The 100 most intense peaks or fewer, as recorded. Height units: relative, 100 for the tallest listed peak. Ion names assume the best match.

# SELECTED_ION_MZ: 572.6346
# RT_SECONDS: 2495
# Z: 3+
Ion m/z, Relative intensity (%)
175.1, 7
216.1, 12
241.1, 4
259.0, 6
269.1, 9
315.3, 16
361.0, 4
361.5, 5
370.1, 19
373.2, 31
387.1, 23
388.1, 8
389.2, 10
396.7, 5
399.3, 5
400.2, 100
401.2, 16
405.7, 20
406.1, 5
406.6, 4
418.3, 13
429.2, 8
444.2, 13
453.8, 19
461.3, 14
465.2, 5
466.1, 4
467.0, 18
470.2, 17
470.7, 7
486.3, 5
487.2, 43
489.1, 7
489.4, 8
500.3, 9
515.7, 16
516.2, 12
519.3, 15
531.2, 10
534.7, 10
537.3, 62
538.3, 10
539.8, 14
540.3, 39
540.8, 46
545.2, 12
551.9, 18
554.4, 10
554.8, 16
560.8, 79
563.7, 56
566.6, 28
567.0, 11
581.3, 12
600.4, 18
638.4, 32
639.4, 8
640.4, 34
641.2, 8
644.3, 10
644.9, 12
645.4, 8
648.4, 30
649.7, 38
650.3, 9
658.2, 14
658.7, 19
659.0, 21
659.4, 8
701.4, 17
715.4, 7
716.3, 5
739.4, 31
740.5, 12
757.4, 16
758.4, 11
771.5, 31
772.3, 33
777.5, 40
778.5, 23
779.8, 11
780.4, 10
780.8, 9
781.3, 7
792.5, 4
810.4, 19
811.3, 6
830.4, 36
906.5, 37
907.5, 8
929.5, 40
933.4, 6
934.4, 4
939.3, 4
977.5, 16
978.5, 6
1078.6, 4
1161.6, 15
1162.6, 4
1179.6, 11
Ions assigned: 175.1 is y1, 370.1 is y6(2+), 396.7 is y7-H2O(2+), 400.2 is y3, 401.2 is y3 13C, 405.7 is y7(2+), 418.3 is b1, 470.2 is y8(2+), 489.4 is b6(2+), 519.3 is b2, 534.7 is y9(2+), 537.3 is y4, 538.3 is y4 13C, 539.8 is b7(2+), 581.3 is b8-H2O(2+), 638.4 is y5, 639.4 is y5 13C, 648.4 is b3, 649.7 is y11(2+), 659.0 is b9(2+), 739.4 is y6, 740.5 is y6 13C, 771.5 is b11(2+), 777.5 is b4, 778.5 is b4 13C, 810.4 is y7, 811.3 is y7 13C, 906.5 is b5, 907.5 is b5 13C, 939.3 is y8, 977.5 is b6, 978.5 is b6 13C, 1078.6 is b7, 1161.6 is b8-H2O, 1162.6 is b8-H2O 13C, 1179.6 is b8
Best candidate: (+304.21)-ITEEEATTHPQR
How sure: 0.99
Mods: a TMTpro tag on the N-terminus
Calculated monoisotopic mass: 1714.8811 Da
Error: +0.5 ppm
Share of listed intensity explained: 42%
Observed mass: 1714.882 Da
Stretches of unproven order: P10-Q11

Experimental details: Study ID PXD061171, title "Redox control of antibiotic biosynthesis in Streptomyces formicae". The material is from Streptomyces formicae. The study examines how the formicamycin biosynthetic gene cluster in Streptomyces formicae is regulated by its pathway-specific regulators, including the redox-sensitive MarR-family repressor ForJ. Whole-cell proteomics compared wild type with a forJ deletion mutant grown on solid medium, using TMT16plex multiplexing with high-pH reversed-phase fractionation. Sample details: material: whole-cell biomass; medium: SFM agar; time: 5 days growth. The digesting enzyme was trypsin. The measurements used Orbitrap Eclipse as the mass spectrometer and CID for fragmentation. MS2 resolution: low (0.5 m/z tolerance).